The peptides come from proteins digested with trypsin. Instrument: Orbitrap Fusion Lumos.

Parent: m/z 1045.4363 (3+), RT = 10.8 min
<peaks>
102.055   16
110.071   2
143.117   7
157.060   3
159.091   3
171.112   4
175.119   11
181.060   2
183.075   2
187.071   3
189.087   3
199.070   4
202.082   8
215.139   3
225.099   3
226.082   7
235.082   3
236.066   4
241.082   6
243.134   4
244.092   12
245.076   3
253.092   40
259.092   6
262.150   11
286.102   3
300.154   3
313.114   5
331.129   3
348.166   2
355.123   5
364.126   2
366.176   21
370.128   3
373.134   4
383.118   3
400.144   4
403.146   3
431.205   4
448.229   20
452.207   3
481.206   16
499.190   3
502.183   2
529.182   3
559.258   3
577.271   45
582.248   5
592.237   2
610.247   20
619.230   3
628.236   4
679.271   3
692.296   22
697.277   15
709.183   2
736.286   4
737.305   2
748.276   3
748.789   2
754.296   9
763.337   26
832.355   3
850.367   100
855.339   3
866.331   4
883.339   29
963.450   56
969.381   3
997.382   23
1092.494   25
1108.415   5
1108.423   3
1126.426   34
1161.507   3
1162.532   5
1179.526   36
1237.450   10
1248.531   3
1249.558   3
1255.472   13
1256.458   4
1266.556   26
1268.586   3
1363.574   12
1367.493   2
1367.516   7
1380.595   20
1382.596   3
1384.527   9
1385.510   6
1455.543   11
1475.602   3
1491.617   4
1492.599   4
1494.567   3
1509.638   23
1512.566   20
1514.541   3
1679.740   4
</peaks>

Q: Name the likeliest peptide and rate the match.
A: DHIDESGENEEEAGLENSSEISADEWSR 0.99

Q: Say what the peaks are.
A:
  175.119 y1
  262.150 y2
  448.229 y3
  577.271 y4
  692.296 y5
  763.337 y6
  850.367 y7
  963.450 y8
  1092.494 y9
  1179.526 y10
  1266.556 y11
  1380.595 y12
  1509.638 y13
  1679.740 y15
  253.092 b2
  366.176 b3
  481.206 b4
  610.247 b5
  697.277 b6
  754.296 b7
  883.339 b8
  997.382 b9
  499.190 b9^2
  1126.426 b10
  1255.472 b11
  628.236 b11^2
  1455.543 b13
  1512.566 b14
  431.205 y3-17
  559.258 y4-18
  832.355 y7-18
  1161.507 y10-18
  1363.574 y12-17
  1491.617 y13-18
  235.082 b2-18
  348.166 b3-18
  592.237 b5-18
  679.271 b6-18
  736.286 b7-18
  1108.415 b10-18
  1237.450 b11-18
  619.230 b11-18^2
  1367.493 b12-17
  1494.567 b14-18
  748.276 b14-17^2
  969.381 b18-18^2
  225.099 a2
  582.248 a5
  855.339 a8
  143.117 GL-28 internal
  171.112 GL internal
  187.071 GE internal
  202.082 NS internal
  215.139 LE-28 internal
  226.082 EN-18 internal
  241.082 EE-18 internal
  243.134 LE internal
  244.092 EN internal
  245.076 DE internal
  259.092 EE internal
  300.154 GLE internal
  355.123 ENE-18 internal
  373.134 ENE internal
  403.146 ESGE internal
  102.055 imm(E)
  110.071 imm(H)
  159.091 imm(W)

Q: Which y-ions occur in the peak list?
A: y1, y2, y3, y4, y5, y6, y7, y8, y9, y10, y11, y12, y13 and y15.

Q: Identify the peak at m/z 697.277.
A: The peak at m/z 697.277 is the ion b6, which here means the first 6 residues (DHIDES), charge 1+.